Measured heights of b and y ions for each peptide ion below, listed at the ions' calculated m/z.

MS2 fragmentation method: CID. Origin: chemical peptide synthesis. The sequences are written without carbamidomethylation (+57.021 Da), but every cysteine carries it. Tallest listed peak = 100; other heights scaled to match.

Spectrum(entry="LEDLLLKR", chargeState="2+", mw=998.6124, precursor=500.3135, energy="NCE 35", mzs=np.array([175.119, 243.134, 265.195, 303.214, 321.737, 358.161, 379.250, 413.258, 416.298, 443.771, 471.245, 529.382, 584.329, 642.466, 697.413, 757.493, 825.508, 886.536]), intensities=np.array([14, 23, 1, 16, 11, 40, 83, 1, 39, 33, 13, 50, 14, 35, 8, 100, 2, 10]), ion=["y1", "b2", "y4(2+)", "y2", "y5(2+)", "b3", "y6(2+)", "b7(2+)", "y3", "y7(2+)", "b4", "y4", "b5", "y5", "b6", "y6", "b7", "y7"])

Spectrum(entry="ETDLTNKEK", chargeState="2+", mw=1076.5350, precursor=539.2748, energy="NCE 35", mzs=np.array([231.098, 276.155, 310.174, 346.124, 366.716, 404.250, 424.230, 459.209, 466.222, 474.753, 518.293, 560.256, 619.341, 674.299, 732.425, 802.394, 847.452, 931.437]), intensities=np.array([5, 13, 12, 10, 36, 16, 20, 9, 21, 71, 100, 9, 44, 9, 28, 9, 26, 40]), ion=["b2", "y2", "y5(2+)", "b3", "y6(2+)", "y3", "y7(2+)", "b4", "b8(2+)", "y8(2+)", "y4", "b5", "y5", "b6", "y6", "b7", "y7", "b8"])

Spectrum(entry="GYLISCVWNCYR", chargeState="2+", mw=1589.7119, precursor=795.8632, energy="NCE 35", mzs=np.array([334.176, 338.182, 447.260, 449.205, 498.213, 529.221, 534.292, 572.737, 612.256, 629.279, 685.821, 694.323, 767.352, 798.335, 897.404, 979.471, 1057.434, 1093.514, 1144.466, 1253.544, 1257.550, 1370.634, 1416.608]), intensities=np.array([22, 11, 11, 1, 24, 2, 9, 7, 51, 10, 20, 8, 3, 2, 21, 32, 43, 13, 100, 9, 18, 2, 12]), ion=["b3", "y2", "b4", "y6(2+)", "y3", "y7(2+)", "b5", "y8(2+)", "y4", "y9(2+)", "y10(2+)", "b6", "y11(2+)", "y5", "y6", "b8", "y7", "b9", "y8", "b10", "y9", "y10", "b11"])

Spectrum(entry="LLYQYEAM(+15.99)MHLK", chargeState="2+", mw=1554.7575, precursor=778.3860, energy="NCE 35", mzs=np.array([227.175, 260.197, 390.239, 397.256, 438.209, 518.297, 519.741, 528.296, 583.770, 665.302, 675.332, 681.361, 705.333, 746.369, 810.403, 875.411, 881.440, 1028.476, 1038.475, 1159.516, 1166.533, 1296.575, 1329.597, 1409.659]), intensities=np.array([2, 3, 4, 6, 1, 5, 3, 7, 4, 67, 12, 5, 3, 100, 4, 25, 3, 3, 49, 3, 15, 6, 9, 7]), ion=["b2", "y2", "b3", "y3", "y7(2+)", "b4", "y8(2+)", "y4", "y9(2+)", "y10(2+)", "y5", "b5", "b11(2+)", "y6", "b6", "y7", "b7", "b8", "y8", "b9", "y9", "b10", "y10", "b11"])

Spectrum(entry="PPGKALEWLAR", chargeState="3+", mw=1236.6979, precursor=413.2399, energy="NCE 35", mzs=np.array([123.582, 175.119, 180.124, 190.618, 195.113, 226.137, 246.156, 252.134, 273.163, 282.679, 337.685, 347.200, 359.240, 380.229, 394.227, 429.745, 440.240, 451.266, 493.793, 496.782, 522.303, 532.300, 545.319, 564.350, 570.830, 674.362, 693.393, 787.446, 858.483, 879.472, 986.578, 992.556, 1043.600]), intensities=np.array([1, 4, 1, 1, 1, 1, 13, 1, 4, 5, 1, 4, 22, 3, 10, 1, 6, 1, 3, 3, 8, 2, 33, 4, 100, 10, 4, 4, 6, 1, 1, 1, 1]), ion=["y2(2+)", "y1", "y3(2+)", "b4(2+)", "b2", "b5(2+)", "y2", "b3", "y4(2+)", "b6(2+)", "y5(2+)", "b7(2+)", "y3", "b4", "y6(2+)", "y7(2+)", "b8(2+)", "b5", "y8(2+)", "b9(2+)", "y9(2+)", "b10(2+)", "y4", "b6", "y10(2+)", "y5", "b7", "y6", "y7", "b8", "y8", "b9", "y9"])

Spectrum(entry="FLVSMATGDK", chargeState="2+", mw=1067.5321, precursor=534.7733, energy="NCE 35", mzs=np.array([246.127, 261.160, 262.140, 319.161, 355.163, 360.228, 404.697, 420.209, 447.260, 461.239, 491.246, 578.301, 622.286, 649.338, 709.319, 750.385, 807.407, 808.387, 921.471, 922.434]), intensities=np.array([1, 40, 4, 3, 1, 13, 3, 5, 3, 2, 9, 3, 9, 2, 52, 1, 2, 100, 2, 3]), ion=["y5(2+)", "b2", "y2", "y3", "y7(2+)", "b3", "y8(2+)", "y4", "b4", "y9(2+)", "y5", "b5", "y6", "b6", "y7", "b7", "b8", "y8", "y9", "b9"])

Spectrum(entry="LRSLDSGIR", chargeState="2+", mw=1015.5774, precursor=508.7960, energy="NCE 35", mzs=np.array([175.119, 216.632, 270.192, 274.145, 288.203, 293.171, 336.687, 345.224, 357.224, 365.198, 374.203, 432.257, 452.254, 470.309, 547.283, 585.336, 660.367, 672.367, 729.389, 747.400, 842.473, 903.501]), intensities=np.array([5, 1, 3, 1, 1, 1, 1, 1, 2, 1, 1, 100, 2, 2, 3, 95, 2, 1, 7, 15, 11, 1]), ion=["y1", "y4(2+)", "b2", "y5(2+)", "y2", "b5(2+)", "b6(2+)", "y3", "b3", "b7(2+)", "y7(2+)", "y4", "y8(2+)", "b4", "y5", "b5", "y6", "b6", "b7", "y7", "b8", "y8"])

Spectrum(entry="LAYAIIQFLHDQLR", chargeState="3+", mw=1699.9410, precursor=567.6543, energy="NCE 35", mzs=np.array([175.119, 185.128, 266.148, 288.203, 334.677, 348.192, 391.219, 416.262, 419.229, 464.754, 528.783, 531.289, 532.313, 585.325, 585.837, 641.867, 643.351, 645.397, 668.347, 677.385, 707.380, 758.917, 763.922, 773.456, 781.432, 794.436, 920.524, 928.500, 1033.608, 1056.558, 1169.643]), intensities=np.array([1, 4, 1, 1, 2, 4, 2, 1, 4, 4, 6, 1, 7, 15, 10, 25, 3, 1, 1, 22, 1, 100, 1, 1, 1, 11, 1, 1, 1, 1, 1]), ion=["y1", "b2", "y4(2+)", "y2", "y5(2+)", "b3", "y6(2+)", "y3", "b4", "y7(2+)", "y8(2+)", "y4", "b5", "y9(2+)", "b10(2+)", "y10(2+)", "b11(2+)", "b6", "y5", "y11(2+)", "b12(2+)", "y12(2+)", "b13(2+)", "b7", "y6", "y13(2+)", "b8", "y7", "b9", "y8", "y9"])

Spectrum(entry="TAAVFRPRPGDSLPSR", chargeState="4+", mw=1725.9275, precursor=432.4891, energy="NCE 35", mzs=np.array([173.092, 175.119, 180.106, 236.648, 244.129, 262.151, 280.164, 300.512, 323.687, 343.198, 351.870, 359.204, 361.196, 366.188, 372.214, 390.212, 413.230, 414.714, 419.223, 450.264, 456.918, 472.288, 490.266, 492.765, 495.276, 498.791, 518.955, 527.301, 541.291, 559.320, 584.815, 619.342, 628.331, 646.367, 674.347, 684.873, 731.368, 733.399, 742.410, 777.929, 828.421]), intensities=np.array([41, 3, 11, 1, 5, 5, 1, 1, 2, 2, 1, 75, 2, 1, 1, 5, 6, 6, 10, 1, 3, 1, 1, 1, 31, 8, 4, 5, 5, 7, 8, 29, 100, 1, 1, 24, 1, 1, 1, 1, 1]), ion=["b2", "y1", "y3(2+)", "y4(2+)", "b3", "y2", "y5(2+)", "b8(3+)", "b6(2+)", "b4", "b10(3+)", "y3", "y10(3+)", "y7(2+)", "b7(2+)", "b11(3+)", "y11(3+)", "y8(2+)", "b12(3+)", "b8(2+)", "b13(3+)", "y4", "b5", "y9(2+)", "y13(3+)", "b9(2+)", "y14(3+)", "b10(2+)", "y10(2+)", "y5", "b11(2+)", "y11(2+)", "b12(2+)", "b6", "y6", "b13(2+)", "y7", "b14(2+)", "y13(2+)", "y14(2+)", "y8"])